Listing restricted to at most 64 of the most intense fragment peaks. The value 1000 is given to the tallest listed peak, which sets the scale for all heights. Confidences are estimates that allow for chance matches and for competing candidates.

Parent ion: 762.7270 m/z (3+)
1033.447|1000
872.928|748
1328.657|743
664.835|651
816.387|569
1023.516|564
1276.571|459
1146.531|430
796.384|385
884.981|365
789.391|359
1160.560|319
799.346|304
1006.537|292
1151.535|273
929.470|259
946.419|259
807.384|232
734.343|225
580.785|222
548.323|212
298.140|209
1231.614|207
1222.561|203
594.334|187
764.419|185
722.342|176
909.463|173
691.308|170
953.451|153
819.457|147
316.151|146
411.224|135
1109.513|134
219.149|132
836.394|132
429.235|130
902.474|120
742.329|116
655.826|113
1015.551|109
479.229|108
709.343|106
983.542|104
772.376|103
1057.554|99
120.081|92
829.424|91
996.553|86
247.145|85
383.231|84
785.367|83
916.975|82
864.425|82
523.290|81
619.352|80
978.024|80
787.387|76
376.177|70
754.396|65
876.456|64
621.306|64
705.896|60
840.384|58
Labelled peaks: 523.290 y4, 594.334 y5 +A, 709.343 y6 +D, 796.384 y7 +S, 909.463 y8 +I, 1023.516 y9 +N, 1160.560 y10 +H, 580.785 y10(2+), 1231.614 y11 +A, 1328.657 y12 +P, 664.835 y12(2+), 722.342 y13(2+) +D, 816.387 y15(2+) +ST, 872.928 y16(2+) +I, 929.470 y17(2+) +I, 316.151 b3 +ESV, 429.235 b4 +L, 655.826 y12-18(2+), 807.384 y15-18(2+), 864.425 y16-17(2+), 298.140 b3-18, 411.224 b4-18, 120.081 immonium F
Hits:
  ESVLIISTDPAHNISDAFTQK (confident, 99%)
Modified residues: none
Chemical formula: C100H160N26O35
Theoretical neutral mass: 2285.1539 Da
Error: +2.3 ppm
Matched intensity: 47%
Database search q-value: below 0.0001
Organism: Toxoplasma gondii

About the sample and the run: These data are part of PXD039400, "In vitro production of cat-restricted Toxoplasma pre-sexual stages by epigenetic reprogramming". Organisms in this study: Homo sapiens and Toxoplasma gondii RH. The peptides come from proteins digested with trypsin. The spectra were recorded on Q Exactive HF.